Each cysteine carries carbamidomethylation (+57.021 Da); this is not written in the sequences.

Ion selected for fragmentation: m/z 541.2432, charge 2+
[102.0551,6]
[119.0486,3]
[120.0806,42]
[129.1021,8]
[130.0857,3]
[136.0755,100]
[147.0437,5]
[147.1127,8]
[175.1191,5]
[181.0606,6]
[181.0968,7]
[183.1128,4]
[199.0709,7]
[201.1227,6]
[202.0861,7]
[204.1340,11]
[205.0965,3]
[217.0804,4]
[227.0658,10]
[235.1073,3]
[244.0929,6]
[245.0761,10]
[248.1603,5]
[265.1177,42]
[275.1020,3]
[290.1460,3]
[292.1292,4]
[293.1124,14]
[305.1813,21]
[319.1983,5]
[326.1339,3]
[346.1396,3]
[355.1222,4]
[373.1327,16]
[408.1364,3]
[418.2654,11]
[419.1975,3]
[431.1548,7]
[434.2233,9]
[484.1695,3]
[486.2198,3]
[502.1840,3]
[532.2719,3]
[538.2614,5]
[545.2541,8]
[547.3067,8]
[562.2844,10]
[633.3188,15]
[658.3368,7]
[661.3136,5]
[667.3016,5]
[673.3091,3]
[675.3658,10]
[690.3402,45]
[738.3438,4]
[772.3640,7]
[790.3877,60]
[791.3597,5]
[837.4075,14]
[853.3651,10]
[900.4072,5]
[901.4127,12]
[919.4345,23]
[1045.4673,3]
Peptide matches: {"EDFGAQDATK": "secure, 99%"}
Theoretical neutral mass: 1080.4724 Da
Precursor error: -0.5 ppm
Matched intensity: 31%
Residues the ladder does not order: E1-D2
What each peak is:
mz,ion
147.1127,y(1)
248.1603,y(2)
319.1983,y(3)
434.2233,y(4)
562.2844,y(5)
633.3188,y(6)
690.3402,y(7)
837.4075,y(8)
245.0761,b(2)
129.1021,y(1)-H2O
130.0857,y(1)-NH3
545.2541,y(5)-NH3
673.3091,y(7)-NH3
227.0658,b(2)-H2O
431.1548,b(4)-H2O
102.0551,a(1)
217.0804,a(2)
120.0806,immonium F

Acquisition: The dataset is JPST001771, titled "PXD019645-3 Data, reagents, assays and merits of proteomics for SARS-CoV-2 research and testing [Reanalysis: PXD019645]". Sample conditions: material: cells. Peptides were generated by digestion with trypsin. The measurements were made on Orbitrap Fusion Lumos.